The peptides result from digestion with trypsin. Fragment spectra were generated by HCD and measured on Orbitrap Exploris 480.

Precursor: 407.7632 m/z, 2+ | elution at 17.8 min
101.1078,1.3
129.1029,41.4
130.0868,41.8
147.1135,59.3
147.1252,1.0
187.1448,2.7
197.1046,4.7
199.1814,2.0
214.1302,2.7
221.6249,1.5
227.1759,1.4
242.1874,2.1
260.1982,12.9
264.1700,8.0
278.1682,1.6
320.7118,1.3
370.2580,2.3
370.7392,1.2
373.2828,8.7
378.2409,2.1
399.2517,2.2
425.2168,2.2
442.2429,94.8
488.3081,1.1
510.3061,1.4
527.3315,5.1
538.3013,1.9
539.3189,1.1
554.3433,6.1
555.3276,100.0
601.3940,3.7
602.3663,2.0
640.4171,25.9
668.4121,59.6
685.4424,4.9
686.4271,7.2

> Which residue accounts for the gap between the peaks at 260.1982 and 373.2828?
A difference of 113.0846 is observed; it matches leucine or isoleucine (L/I), residue mass 113.0841.

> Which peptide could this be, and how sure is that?
1) GRLDILK (very strong)

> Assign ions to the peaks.
y(1)+ +K = 147.1135, y(2)+ +L = 260.1982, y(3)+ +I = 373.2828, y(4)+ +D = 488.3081, y(5)+ +L = 601.3940, b(2)+ +GR = 214.1302, b(4)+ +LD = 442.2429, b(4)++ = 221.6249, b(5)+ +I = 555.3276, b(5)++ = 278.1682, b(6)+ +L = 668.4121, y(1)-H2O+ = 129.1029, y(1)-NH3+ = 130.0868, y(2)-H2O+ = 242.1874, y(6)-NH3++ = 370.7392, b(2)-NH3+ = 197.1046, b(4)-NH3+ = 425.2168, b(5)-NH3+ = 538.3013, a(5)+ = 527.3315, a(6)+ = 640.4171, precursor-NH3++ = 399.2517, internal IL-CO = 199.1814, internal IL = 227.1759, K immonium = 101.1078

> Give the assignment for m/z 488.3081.
mz=488.3081; ion=y(4)+; description=the last 4 residues (DILK), charge 1+

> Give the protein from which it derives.
ATP-dependent zinc metalloprotease FtsH (ftsH, A0A4P6HJ08, Solidesulfovibrio carbinolicus), residues 332 to 338.

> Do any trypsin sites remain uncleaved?
1 found, after R2.